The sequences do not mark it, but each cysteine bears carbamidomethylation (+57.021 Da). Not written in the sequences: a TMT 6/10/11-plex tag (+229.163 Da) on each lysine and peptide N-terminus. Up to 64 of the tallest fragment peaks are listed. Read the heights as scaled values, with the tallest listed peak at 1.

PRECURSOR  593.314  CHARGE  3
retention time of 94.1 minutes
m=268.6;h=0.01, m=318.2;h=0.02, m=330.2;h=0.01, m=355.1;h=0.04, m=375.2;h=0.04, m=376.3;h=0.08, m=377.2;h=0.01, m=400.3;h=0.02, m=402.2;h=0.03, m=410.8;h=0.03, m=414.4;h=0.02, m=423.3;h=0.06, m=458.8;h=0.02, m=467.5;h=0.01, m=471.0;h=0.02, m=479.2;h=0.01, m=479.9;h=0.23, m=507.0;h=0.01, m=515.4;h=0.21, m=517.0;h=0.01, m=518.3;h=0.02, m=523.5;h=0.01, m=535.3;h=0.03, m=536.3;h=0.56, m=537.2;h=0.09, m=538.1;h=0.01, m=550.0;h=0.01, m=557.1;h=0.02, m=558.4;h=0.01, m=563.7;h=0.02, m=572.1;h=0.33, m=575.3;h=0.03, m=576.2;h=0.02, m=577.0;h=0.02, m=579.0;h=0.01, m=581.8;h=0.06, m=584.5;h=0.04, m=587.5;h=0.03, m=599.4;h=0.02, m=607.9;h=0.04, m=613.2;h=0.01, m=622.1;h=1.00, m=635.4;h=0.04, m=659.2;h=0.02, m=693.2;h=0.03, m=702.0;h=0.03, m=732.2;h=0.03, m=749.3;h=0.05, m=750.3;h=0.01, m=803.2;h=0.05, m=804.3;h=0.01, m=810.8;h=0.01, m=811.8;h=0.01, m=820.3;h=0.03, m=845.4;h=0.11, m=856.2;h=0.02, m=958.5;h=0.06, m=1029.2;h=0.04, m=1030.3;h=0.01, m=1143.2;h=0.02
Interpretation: GEENWLANVCK
Estimated probability: 99%
Formula: C72[13C]8H126N18[15N]2O23S; Theoretical neutral mass: 1776.9234 Da; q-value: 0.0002; From protein: Pancreatic triacylglycerol lipase (PNLIP, P16233); Order not shown by the fragments: G1-N4
Ion assignments:
- 376.3: y(1)
- 536.3: y(2)
- 635.4: y(3)
- 749.3: y(4)
- 375.2: y(4)++
- 820.3: y(5)
- 410.8: y(5)++
- 659.2: b(4)
- 845.4: b(5)
- 423.3: b(5)++
- 958.5: b(6)
- 479.9: b(6)++
- 515.4: b(7)++
- 572.1: b(8)++
- 622.1: b(9)++
- 702.0: b(10)++
- 587.5: prec-H2O+++
- 377.2: y(1) isotope
- 537.2: y(2) isotope
- 750.3: y(4) isotope

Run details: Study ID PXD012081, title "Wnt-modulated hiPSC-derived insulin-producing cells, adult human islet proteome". The sample was sourced from Homo sapiens. Recorded for this sample: run type: fraction series; material: hiPSC-derived pancreatic endocrine cells and adult pancreatic islets (mixed in TMT pool); extract: basic pH reversed-phase peptide fraction. The enzyme used for digestion was trypsin. Instrument: Orbitrap Fusion (fragmentation by CID). Low-resolution MS/MS; allow 0.5 m/z on fragment masses.